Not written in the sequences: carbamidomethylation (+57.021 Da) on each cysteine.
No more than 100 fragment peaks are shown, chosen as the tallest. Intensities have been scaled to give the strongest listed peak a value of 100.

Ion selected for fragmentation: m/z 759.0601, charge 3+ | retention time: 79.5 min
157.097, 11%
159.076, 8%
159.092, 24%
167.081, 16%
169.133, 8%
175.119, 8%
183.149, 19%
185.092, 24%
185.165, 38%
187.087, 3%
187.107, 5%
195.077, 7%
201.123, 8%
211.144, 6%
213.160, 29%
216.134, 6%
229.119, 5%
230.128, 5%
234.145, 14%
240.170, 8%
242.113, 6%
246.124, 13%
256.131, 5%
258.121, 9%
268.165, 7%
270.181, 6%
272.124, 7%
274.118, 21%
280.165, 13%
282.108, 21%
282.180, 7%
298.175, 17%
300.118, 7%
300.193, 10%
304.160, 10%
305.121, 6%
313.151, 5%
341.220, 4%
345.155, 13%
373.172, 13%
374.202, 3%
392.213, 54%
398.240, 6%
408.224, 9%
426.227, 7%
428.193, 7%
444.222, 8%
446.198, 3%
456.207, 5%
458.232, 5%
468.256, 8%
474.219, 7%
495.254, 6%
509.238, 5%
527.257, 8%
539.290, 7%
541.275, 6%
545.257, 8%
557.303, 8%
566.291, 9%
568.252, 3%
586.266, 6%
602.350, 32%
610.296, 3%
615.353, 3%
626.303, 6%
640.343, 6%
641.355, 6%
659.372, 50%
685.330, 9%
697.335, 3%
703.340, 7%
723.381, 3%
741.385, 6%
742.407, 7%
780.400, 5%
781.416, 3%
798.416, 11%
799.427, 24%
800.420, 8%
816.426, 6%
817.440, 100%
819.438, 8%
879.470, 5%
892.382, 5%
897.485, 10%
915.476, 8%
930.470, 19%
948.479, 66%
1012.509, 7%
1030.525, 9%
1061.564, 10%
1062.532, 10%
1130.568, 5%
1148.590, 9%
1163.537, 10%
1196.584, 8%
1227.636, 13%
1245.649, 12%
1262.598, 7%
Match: IVSWATTGVDPSIMGTGPISASK, 99%
Chemical formula: C100H163N25O33S; Error: +0.8 ppm; Explained intensity: 77%; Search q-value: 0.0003; Observed mass: 2274.158 Da; Order not fixed by the main ion series: I1-V2, W4-A5, T6-G8, V9-D10, G15-T16, P18-I19, S20-A21, S22-K23
Ions assigned: 157.10 = int. GV, 159.08 = int. TG, 159.09 = imm. W, 167.08 = int. PS-H2O, 183.15 = int. PI-CO, 185.09 = int. PS, 185.17 = a2, 187.11 = int. VS, 201.12 = int. SI, 211.14 = int. PI, 213.16 = b2, 216.13 = y2-H2O, 230.13 = int. WA-CO, 234.15 = y2, 246.12 = int. SW-CO, 256.13 = int. TGP, 258.12 = int. WA, 268.17 = int. GPI, 272.12 = int. GVD, 274.12 = int. SW, 280.17 = int. PSI-H2O, 282.11 = int. DPS-H2O, 282.18 = b3-H2O, 298.18 = int. PSI, 300.12 = int. DPS, 300.19 = b3, 313.15 = int. GTGP, 345.16 = int. SWA, 373.17 = int. TGVD, 374.20 = y4-H2O, 392.21 = y4, 444.22 = int. VSWA, 468.26 = b4-H2O, 557.30 = b5, 566.29 = y12-NH3++, 602.35 = y6, 640.34 = b6-H2O, 641.36 = y7-H2O, 659.37 = y7, 741.39 = b7-H2O, 742.41 = y8-H2O, 798.42 = b8-H2O, 799.43 = y9-H2O, 800.42 = y9-NH3, 816.43 = b8, 817.44 = y9, 897.49 = b9-H2O, 930.47 = y10-H2O, 948.48 = y10, 1012.51 = b10-H2O, 1030.53 = b10, 1061.56 = y11, 1148.59 = y12, 1196.58 = b12-H2O, 1227.64 = y13-H2O, 1245.65 = y13

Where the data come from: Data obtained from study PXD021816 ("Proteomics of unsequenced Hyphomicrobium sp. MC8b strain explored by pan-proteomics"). The sample was prepared from Hyphomicrobium sp. MC8b. Digested with trypsin. The experiment used Q Exactive HF as its mass spectrometer.